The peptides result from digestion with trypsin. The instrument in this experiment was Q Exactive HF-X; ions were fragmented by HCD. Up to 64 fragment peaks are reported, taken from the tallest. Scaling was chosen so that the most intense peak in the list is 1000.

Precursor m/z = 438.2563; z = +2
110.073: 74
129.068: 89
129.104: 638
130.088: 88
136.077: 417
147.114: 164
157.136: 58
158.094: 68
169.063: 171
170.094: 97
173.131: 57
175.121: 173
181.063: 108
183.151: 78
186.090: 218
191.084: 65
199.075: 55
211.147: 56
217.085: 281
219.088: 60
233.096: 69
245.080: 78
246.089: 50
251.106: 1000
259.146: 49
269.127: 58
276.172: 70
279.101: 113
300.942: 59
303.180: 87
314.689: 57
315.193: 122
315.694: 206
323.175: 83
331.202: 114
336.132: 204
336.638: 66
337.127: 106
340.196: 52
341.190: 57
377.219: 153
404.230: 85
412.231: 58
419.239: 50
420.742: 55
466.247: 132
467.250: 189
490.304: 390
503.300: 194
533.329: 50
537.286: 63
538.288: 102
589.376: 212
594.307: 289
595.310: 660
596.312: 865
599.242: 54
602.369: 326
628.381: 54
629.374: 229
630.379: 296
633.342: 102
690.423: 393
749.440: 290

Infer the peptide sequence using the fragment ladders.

The precursor, m/z 438.2563 with charge state 2+, has neutral mass 874.498 Da.

y ladder, starting at 19.018 for water plus a proton, read from the C-terminus:
y1 175.121: +156.103 = R
y2 276.172: +101.051 = T
y3 377.219: +101.047 = T
y4 490.304: +113.085 = L/I
y5 589.376: +99.072 = V
y6 690.423: +101.047 = T
End of the y ladder to MH+: 185.08 = possibly A + N, or G + Q

From these steps alone: [gap 185.08]TVLTTR. Mass does not tell L from I, so L stands for either.

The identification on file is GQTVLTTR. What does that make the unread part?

185.08 Da is GQ, whose residues add up to 185.080.
The whole peptide comes to 874.487 Da, against 874.498 measured.

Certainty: 0.99
Fragment annotation:
158.094  a2
169.063  b2-NH3
175.121  y1
186.090  b2
259.146  a3
269.127  b3-H2O
276.172  y2
377.219  y3
490.304  y4
589.376  y5
690.423  y6